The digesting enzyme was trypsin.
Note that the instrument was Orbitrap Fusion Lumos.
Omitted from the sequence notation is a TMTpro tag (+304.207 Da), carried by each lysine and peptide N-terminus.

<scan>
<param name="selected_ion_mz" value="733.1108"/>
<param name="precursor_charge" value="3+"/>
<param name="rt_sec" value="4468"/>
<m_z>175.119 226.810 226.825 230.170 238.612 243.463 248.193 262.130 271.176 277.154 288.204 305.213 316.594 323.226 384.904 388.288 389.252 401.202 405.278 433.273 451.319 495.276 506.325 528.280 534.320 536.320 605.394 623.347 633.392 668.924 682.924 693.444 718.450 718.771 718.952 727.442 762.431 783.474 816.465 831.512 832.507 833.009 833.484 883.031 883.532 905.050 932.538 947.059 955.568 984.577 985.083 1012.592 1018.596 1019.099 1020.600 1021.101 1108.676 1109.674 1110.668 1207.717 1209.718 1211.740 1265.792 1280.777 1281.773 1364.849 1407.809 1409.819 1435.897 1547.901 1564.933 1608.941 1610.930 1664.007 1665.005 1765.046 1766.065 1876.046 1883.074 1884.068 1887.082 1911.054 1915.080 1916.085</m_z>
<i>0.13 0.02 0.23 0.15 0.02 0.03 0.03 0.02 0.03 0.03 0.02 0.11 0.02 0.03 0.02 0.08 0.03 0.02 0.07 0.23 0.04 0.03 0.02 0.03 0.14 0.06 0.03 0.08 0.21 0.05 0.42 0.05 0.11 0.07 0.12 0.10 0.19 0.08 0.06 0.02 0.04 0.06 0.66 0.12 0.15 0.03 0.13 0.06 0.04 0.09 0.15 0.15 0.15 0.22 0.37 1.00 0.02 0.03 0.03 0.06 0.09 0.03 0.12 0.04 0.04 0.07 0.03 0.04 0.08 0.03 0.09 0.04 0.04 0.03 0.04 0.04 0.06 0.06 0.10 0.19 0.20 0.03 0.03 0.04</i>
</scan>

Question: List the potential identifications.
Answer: QTVEAVKPLSFTLR [secure]

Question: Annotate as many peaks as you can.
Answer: y1 = 175.119 | y2 = 288.204 | y3 = 389.252 | y4 = 536.320 | y5 = 623.347 | y8 = 1265.792 | y10 = 1435.897 | y10²⁺ = 718.450 | y11 = 1564.933 | y12 = 1664.007 | y12²⁺ = 832.507 | y13 = 1765.046 | y13²⁺ = 883.031 | b1 = 433.273 | b2 = 534.320 | b3 = 633.392 | b4 = 762.431 | b6 = 932.538 | b7 = 1364.849 | b7²⁺ = 682.924 | b10²⁺ = 831.512 | b11²⁺ = 905.050 | b12²⁺ = 955.568 | y2-NH3 = 271.176 | y7-NH3 = 816.465 | y11-NH3 = 1547.901 | b12-NH3²⁺ = 947.059 | a1 = 405.278 | a2 = 506.325 | a3 = 605.394 | precursor-NH3³⁺ = 727.442 | internal TVEA = 401.202 | tag ion = 305.213 | y10²⁺+i = 718.952 | y12²⁺+i = 833.009 | y13²⁺+i = 883.532 | y12+i = 1665.005 | y13+i = 1766.065

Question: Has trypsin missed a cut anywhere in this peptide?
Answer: No site was missed.